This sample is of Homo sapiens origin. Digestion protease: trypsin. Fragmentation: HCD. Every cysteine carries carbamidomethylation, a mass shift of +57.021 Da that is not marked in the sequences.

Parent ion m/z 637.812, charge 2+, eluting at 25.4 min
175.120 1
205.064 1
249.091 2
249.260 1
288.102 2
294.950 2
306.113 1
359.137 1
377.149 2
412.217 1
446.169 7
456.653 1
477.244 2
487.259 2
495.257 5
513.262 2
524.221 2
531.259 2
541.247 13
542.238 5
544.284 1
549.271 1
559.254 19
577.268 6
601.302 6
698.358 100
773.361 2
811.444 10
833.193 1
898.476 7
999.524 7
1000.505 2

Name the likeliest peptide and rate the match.
- AGM[Oxidation]TSLPGGPQSR (firm, 99%)

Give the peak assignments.
698.36 = y7, 559.25 = b6-H2O, 811.44 = y8, 446.17 = b5-H2O, 999.52 = y10, 898.48 = y9, 577.27 = b6, 601.30 = y6, 249.09 = int. M[Oxidation]T, 288.10 = int. GM[Oxidation]T-H2O, 487.26 = y4, 377.15 = b4, 544.28 = y5, 175.12 = y1, 205.06 = int. GM[Oxidation], 549.27 = a6, 359.14 = b4-H2O, 306.11 = int. GM[Oxidation]T

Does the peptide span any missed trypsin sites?
Missed sites: 0.

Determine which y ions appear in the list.
y1, y4, y5, y6, y7, y8, y9 and y10.

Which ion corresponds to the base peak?
At m/z 698.358: y7, corresponding to the last 7 residues (PGGPQSR), charge 1+.